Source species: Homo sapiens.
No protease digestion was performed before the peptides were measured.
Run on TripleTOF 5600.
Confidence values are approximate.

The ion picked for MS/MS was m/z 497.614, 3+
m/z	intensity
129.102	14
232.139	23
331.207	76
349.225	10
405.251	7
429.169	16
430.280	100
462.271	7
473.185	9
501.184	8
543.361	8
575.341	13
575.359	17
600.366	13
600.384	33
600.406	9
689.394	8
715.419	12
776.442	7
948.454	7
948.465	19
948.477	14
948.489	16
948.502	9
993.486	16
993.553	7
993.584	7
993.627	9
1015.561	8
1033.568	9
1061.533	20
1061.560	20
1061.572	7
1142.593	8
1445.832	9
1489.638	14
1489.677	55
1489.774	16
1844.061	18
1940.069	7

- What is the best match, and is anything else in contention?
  {"KYLGINSDGLVVGR": 0.99}

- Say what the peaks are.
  {"y4": 430.280, "y3": 331.207, "y6": 600.384, "y2": 232.139, "b10": 1061.560, "b5": 575.359, "b9": 948.477, "y7": 715.419, "a10": 1033.568, "b6": 689.394, "y5": 543.361, "b4": 462.271, "b3": 405.251, "b7": 776.442}

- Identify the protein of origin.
  Protein FRG1 (FRG1, Q14331), residues 115 to 128.

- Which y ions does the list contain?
  y2, y3, y4, y5, y6 and y7.